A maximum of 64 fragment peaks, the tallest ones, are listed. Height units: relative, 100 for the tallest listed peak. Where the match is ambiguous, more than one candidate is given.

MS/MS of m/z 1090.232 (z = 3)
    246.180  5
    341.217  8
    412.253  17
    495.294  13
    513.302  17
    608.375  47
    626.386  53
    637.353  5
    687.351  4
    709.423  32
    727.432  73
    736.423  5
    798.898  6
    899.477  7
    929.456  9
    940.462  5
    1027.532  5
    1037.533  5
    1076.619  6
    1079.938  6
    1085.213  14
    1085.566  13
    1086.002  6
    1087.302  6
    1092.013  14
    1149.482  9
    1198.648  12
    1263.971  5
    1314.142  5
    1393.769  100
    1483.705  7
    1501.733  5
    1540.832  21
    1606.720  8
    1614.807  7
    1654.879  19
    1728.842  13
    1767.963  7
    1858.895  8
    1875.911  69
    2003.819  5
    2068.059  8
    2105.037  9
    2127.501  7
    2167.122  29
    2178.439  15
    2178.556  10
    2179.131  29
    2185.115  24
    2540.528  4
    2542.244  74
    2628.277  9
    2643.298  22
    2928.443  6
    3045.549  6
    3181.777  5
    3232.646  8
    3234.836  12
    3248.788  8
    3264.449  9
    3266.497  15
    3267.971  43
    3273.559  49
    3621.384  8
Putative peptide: GLVAATITPM[Oxidation]TENGEINFPVIGQYVDYLVK (high)
Mods: oxidation on M10; Formula: C149H234N34O46S; Monoisotopic mass: 3267.6737 Da; Explained intensity: 61%; Bonds covered: 15 of 29; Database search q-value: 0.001; Protein match: N-acetylneuraminate lyase (Npl, Q9DCJ9); Measured neutral mass: 3267.674 Da
What each peak is: y2+ = 246.180, b4+ = 341.217, b5+ = 412.253, b6-H2O+ = 495.294, b6+ = 513.302, b7-H2O+ = 608.375, b7+ = 626.386, y5+ = 637.353, b8-H2O+ = 709.423, b8+ = 727.432, y6+ = 736.423, y7+ = 899.477, y12+ = 1393.769, b15-H2O+ = 1483.705, y13+ = 1540.832, b16+ = 1614.807, y14+ = 1654.879, b17+ = 1728.842, y15+ = 1767.963, b18-NH3+ = 1858.895, b18+ = 1875.911, y18+ = 2068.059, b21+ = 2185.115, y22+ = 2542.244, y23+ = 2643.298, y26+ = 2928.443

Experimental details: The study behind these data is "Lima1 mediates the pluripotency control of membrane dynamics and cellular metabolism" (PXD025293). Source organism: Mus musculus. Digestion: trypsin. Instrument = timsTOF Pro. Where isotope peaks gave a fragment's charge, it was converted to its singly charged m/z.